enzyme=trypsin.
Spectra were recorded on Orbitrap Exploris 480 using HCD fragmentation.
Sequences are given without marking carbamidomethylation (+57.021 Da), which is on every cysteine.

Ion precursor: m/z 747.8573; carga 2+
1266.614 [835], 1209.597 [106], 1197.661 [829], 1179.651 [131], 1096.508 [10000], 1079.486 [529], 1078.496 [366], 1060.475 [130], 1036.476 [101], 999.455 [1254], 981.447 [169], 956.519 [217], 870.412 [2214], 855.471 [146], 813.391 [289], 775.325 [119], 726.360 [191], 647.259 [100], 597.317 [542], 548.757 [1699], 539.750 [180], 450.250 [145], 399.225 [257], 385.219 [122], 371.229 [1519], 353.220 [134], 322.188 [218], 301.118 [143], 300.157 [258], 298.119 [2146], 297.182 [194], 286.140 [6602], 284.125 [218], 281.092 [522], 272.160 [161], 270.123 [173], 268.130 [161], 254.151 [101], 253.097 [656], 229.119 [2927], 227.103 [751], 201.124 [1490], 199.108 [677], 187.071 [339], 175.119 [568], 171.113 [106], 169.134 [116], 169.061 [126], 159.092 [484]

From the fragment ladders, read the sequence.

At charge 2+, a precursor m/z of 747.8573 gives a neutral mass of 1493.700 Da.

Reading from the C-terminal end, the y series starts at water plus a proton (19.018):
y1 175.119: +156.101 = R
y2 322.188: +147.069 = F
y3 450.250: +128.062 = Q
y4 597.317: +147.067 = F
y5 726.360: +129.043 = E
y6 813.391: +87.031 = S
y7 870.412: +57.021 = G
y8 999.455: +129.043 = E
y9 1096.508: +97.053 = P
y10 1209.597: +113.089 = L/I
y11 1266.614: +57.017 = G
From the last y ion to the intact peptide (MH+): 228.09 = possibly D + L/I, or E + V, or M + P, or N + N

b series | from N-terminus | start H+ (1.007):
b2 229.119: +228.112 = possibly D + L/I, or E + V, or M + P
b3 286.140: +57.021 = G
b4 399.225: +113.085 = L/I

Reading, N- to C-terminus: [gap 228.112]GLPEGSEFQFR (unresolved stretches are given as masses). L is written for L/I.

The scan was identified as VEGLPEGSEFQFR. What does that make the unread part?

- VE: calculated 228.111, observed 228.112
Calculated mass 1493.715 Da; observed 1493.700 Da.

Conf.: 0.90
Assignments: internal EG-H2O (169.061), internal GL (171.113), y1+ (175.119), internal EG (187.071), internal PE-CO (199.108), a2+ (201.124), internal PE (227.103), b2+ (229.119), b3-H2O+ (268.130), internal PEG (284.125), b3+ (286.140), internal EGL (300.157), y2+ (322.188), a4+ (371.229), b4+ (399.225), y3+ (450.250), y9-H2O++ (539.750), y9++ (548.757), y4+ (597.317), y5+ (726.360), y6+ (813.391), y7+ (870.412), y8-H2O+ (981.447), y8+ (999.455), y9-H2O+ (1078.496), y9-NH3+ (1079.486), y9+ (1096.508), y10+ (1209.597), y11+ (1266.614)